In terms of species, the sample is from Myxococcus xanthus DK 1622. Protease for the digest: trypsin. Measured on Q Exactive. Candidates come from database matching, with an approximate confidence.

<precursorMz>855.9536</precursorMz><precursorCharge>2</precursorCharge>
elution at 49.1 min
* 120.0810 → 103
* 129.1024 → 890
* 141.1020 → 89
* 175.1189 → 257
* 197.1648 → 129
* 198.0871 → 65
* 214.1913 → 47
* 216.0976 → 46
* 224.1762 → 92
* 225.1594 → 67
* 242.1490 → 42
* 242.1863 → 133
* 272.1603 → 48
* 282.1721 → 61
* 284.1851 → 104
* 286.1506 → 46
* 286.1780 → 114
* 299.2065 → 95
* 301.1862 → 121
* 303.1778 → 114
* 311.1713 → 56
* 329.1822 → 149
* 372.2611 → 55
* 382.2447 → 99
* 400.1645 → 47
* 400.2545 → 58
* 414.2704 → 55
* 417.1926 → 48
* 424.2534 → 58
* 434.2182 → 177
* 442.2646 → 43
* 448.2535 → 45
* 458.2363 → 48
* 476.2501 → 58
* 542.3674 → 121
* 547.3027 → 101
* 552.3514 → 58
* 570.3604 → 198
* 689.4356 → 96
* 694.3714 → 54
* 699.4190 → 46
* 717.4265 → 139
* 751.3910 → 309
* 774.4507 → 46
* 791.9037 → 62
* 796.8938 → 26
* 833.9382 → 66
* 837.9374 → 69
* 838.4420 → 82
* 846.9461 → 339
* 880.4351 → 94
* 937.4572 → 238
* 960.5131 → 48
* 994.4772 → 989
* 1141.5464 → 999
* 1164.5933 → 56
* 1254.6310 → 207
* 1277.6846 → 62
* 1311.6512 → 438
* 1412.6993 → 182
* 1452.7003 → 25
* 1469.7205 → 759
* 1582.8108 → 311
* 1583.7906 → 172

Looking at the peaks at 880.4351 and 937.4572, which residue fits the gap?
The peaks are 57.0221 apart, matching glycine (G) with residue mass 57.0215.

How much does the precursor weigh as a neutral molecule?
1709.893 Da, calculated as (m/z − 1.00728) × 2.

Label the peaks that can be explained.
* 120.0810 = imm. F
* 175.1189 = y1
* 198.0871 = int. GTG-H2O
* 214.1913 = a2
* 216.0976 = int. GTG
* 224.1762 = b2-H2O
* 225.1594 = b2-NH3
* 242.1863 = b2
* 272.1603 = int. LGT
* 286.1506 = y2-NH3
* 299.2065 = b3
* 303.1778 = y2
* 329.1822 = int. LGTG
* 372.2611 = a4
* 382.2447 = b4-H2O
* 400.2545 = b4
* 417.1926 = y3-NH3
* 434.2182 = y3
* 542.3674 = a6
* 547.3027 = y4
* 552.3514 = b6-H2O
* 570.3604 = b6
* 689.4356 = a7
* 694.3714 = y5
* 699.4190 = b7-H2O
* 717.4265 = b7
* 751.3910 = y6
* 774.4507 = b8
* 791.9037 = y15 2+
* 846.9461 = precursor-H2O 2+
* 880.4351 = y7
* 937.4572 = y8
* 960.5131 = b10
* 994.4772 = y9
* 1141.5464 = y10
* 1254.6310 = y11
* 1277.6846 = b13
* 1311.6512 = y12
* 1412.6993 = y13
* 1452.7003 = y14-NH3
* 1469.7205 = y14
* 1582.8108 = y15

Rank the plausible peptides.
KLGTGLFGGEGFIMQR [0.99]

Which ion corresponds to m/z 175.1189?
At m/z 175.1189 the ion is y1, which denotes the last residue (R), charge 1+.